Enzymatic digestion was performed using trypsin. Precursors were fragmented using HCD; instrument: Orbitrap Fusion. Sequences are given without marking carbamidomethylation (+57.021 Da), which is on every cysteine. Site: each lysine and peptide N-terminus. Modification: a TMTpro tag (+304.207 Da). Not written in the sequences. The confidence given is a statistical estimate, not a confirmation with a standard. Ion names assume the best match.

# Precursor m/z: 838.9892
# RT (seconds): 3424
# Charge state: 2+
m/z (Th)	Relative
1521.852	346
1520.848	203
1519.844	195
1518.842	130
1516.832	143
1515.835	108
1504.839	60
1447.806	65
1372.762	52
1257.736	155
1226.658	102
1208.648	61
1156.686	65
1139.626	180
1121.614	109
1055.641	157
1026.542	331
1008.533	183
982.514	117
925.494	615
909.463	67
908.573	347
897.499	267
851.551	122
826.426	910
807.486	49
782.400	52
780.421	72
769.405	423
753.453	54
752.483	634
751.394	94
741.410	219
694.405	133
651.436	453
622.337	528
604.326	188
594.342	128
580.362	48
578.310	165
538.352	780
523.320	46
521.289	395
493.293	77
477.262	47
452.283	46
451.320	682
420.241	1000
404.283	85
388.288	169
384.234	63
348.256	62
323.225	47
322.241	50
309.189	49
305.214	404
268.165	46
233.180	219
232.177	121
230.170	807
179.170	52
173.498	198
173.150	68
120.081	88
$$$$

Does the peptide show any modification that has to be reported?
None to report.

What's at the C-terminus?
That is lysine (K).

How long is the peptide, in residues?
The peptide is 10 residues long.

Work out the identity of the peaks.
451.320 (y1) | 538.352 (y2) | 651.436 (y3) | 752.483 (y4) | 851.551 (y5) | 908.573 (y6) | 1055.641 (y7) | 1156.686 (y8) | 1257.736 (y9) | 420.241 (b1) | 521.289 (b2) | 622.337 (b3) | 769.405 (b4) | 826.426 (b5) | 925.494 (b6) | 1026.542 (b7) | 1139.626 (b8) | 1226.658 (b9) | 604.326 (b3-H2O) | 751.394 (b4-H2O) | 1008.533 (b7-H2O) | 1121.614 (b8-H2O) | 1208.648 (b9-H2O) | 493.293 (a2) | 594.342 (a3) | 741.410 (a4) | 897.499 (a6) | 120.081 (F immonium) | 305.214 (intact tag)

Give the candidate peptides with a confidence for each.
{"DTTFGVTLSK": 0.99}

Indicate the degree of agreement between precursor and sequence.
Error -0.2 ppm vs. calculated m/z 838.9894.

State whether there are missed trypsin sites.
No, none.